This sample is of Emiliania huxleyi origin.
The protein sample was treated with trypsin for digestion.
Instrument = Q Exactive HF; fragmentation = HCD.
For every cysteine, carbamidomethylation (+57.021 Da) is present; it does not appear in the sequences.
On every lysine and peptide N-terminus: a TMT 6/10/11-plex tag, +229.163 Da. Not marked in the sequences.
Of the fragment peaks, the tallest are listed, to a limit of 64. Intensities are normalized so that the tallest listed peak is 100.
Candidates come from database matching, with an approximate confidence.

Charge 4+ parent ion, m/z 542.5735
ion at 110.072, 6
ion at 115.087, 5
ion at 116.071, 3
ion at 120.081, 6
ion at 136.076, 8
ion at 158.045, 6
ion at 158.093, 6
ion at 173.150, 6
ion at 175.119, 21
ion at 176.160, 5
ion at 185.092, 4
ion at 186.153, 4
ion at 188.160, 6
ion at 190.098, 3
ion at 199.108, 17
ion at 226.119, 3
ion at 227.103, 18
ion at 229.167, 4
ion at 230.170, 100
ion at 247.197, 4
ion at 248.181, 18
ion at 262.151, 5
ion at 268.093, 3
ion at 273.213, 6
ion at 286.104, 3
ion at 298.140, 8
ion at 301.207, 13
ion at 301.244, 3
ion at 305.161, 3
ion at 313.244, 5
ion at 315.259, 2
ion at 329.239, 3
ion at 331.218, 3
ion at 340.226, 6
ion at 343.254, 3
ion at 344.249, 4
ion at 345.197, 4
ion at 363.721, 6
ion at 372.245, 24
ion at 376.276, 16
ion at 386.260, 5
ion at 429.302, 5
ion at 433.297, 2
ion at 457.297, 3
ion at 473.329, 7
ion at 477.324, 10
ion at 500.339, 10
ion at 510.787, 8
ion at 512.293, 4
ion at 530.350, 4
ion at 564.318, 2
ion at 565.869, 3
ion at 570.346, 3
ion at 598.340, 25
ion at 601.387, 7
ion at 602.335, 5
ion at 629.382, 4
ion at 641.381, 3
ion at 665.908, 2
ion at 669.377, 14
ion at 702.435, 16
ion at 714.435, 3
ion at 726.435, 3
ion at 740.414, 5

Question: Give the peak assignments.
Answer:
376.276: y1 +K
477.324: y2 +T
702.435: y4 +PQ
530.350: y5++ +K
565.869: y6++ +A
601.387: y7++ +A
665.908: y8++ +E
714.435: y9++ +P
301.207: b1 +A
372.245: b2 +A
598.340: b4 +PE
669.377: b5 +A
740.414: b6 +A
273.213: a1
344.249: a2
570.346: a4
641.381: a5
298.140: int APE
500.339: int AAK
629.382: int EAAK
726.435: int PEAAK
230.170: tag ion

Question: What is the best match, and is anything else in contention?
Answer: AAPEAAPEAAKPQTK - very strong, 99%

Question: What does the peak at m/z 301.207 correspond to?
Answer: That peak, m/z 301.207, is b1: the first residue (A), charge 1+.

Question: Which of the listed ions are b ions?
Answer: b1, b2, b4, b5 and b6.